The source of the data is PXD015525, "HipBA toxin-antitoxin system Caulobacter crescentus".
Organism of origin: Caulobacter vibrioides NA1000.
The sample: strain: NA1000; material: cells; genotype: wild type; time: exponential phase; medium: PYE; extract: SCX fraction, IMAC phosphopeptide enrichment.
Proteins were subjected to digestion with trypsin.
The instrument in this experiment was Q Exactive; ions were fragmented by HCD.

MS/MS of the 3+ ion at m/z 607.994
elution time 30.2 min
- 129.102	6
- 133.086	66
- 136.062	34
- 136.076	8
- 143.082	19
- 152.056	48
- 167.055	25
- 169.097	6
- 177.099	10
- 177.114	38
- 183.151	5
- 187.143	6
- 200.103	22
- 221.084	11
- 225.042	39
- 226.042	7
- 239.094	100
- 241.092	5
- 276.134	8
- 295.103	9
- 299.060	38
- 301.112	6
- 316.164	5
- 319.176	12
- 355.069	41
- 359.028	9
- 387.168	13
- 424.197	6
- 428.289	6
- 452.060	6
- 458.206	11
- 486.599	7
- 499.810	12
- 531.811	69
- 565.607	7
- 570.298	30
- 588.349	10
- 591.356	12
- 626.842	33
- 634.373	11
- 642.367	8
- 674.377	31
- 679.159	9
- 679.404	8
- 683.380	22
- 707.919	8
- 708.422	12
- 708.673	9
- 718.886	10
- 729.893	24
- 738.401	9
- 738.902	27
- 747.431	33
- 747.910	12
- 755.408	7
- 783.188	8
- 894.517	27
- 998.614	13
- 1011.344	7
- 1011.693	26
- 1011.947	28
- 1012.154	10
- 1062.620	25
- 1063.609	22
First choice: AAGFQGDLPAFIAM(ox)LRK
Estimated confidence: 99%
PTMs: oxidation on M14
Calculated monoisotopic mass: 1820.9607 Da
Taxon: Caulobacter vibrioides
Residues the ladder does not order: G6-D7, P9-A10, F11-I12, A13-K17
Ions assigned: y1-18 (129.102); b2 (143.082); b3 (200.103); int AGF (276.134); int QGD (301.112); int PAF (316.164); b5-17 (458.206); y9-64(2+) (499.810); y9(2+) (531.811); y10(2+) (588.349); y5 (634.373); y12(2+) (674.377); y13-17(2+) (729.893); y13(2+) (738.401); y7 (894.517); y9-64 (998.614); y9 (1062.620)